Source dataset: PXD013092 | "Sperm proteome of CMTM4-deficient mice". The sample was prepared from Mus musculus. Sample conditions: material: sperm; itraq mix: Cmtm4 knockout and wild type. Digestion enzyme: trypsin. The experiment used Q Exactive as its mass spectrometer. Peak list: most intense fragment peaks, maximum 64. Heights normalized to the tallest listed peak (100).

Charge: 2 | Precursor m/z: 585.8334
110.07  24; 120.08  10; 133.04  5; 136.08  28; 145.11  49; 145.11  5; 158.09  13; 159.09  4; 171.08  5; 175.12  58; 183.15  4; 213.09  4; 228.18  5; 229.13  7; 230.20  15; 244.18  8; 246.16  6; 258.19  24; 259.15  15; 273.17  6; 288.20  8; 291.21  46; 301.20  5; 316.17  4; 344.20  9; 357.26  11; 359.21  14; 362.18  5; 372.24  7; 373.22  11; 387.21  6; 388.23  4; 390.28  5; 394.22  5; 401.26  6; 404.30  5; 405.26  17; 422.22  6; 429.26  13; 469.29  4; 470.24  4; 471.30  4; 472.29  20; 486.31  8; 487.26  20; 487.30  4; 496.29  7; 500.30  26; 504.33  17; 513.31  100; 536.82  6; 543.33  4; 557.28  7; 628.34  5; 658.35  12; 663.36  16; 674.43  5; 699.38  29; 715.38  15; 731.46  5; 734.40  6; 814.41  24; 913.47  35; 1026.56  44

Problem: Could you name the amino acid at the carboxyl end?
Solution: R = arginine.

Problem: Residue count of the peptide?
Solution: Peptide length = 10 residues.

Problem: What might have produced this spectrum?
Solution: (itraq4)-LVDADGPLAR (prob. 0.99)

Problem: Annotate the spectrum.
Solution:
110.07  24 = ?; 120.08  10 = ?; 133.04  5 = ?; 136.08  28 = ?; 145.11  49 = tag ion; 145.11  5 = ?; 158.09  13 = y1-NH3; 159.09  4 = ?; 171.08  5 = ?; 175.12  58 = y1; 183.15  4 = ?; 213.09  4 = ?; 228.18  5 = ?; 229.13  7 = y2-NH3; 230.20  15 = a1; 244.18  8 = ?; 246.16  6 = y2; 258.19  24 = b1; 259.15  15 = ?; 273.17  6 = ?; 288.20  8 = ?; 291.21  46 = ?; 301.20  5 = ?; 316.17  4 = ?; 344.20  9 = ?; 357.26  11 = b2; 359.21  14 = ?; 362.18  5 = ?; 372.24  7 = ?; 373.22  11 = ?; 387.21  6 = ?; 388.23  4 = ?; 390.28  5 = ?; 394.22  5 = ?; 401.26  6 = ?; 404.30  5 = ?; 405.26  17 = ?; 422.22  6 = ?; 429.26  13 = ?; 469.29  4 = ?; 470.24  4 = ?; 471.30  4 = ?; 472.29  20 = b3; 486.31  8 = ?; 487.26  20 = ?; 487.30  4 = ?; 496.29  7 = y5-NH3; 500.30  26 = ?; 504.33  17 = ?; 513.31  100 = y5; 536.82  6 = ?; 543.33  4 = b4; 557.28  7 = ?; 628.34  5 = y6; 658.35  12 = b5; 663.36  16 = ?; 674.43  5 = ?; 699.38  29 = y7; 715.38  15 = b6; 731.46  5 = ?; 734.40  6 = ?; 814.41  24 = y8; 913.47  35 = y9; 1026.56  44 = ?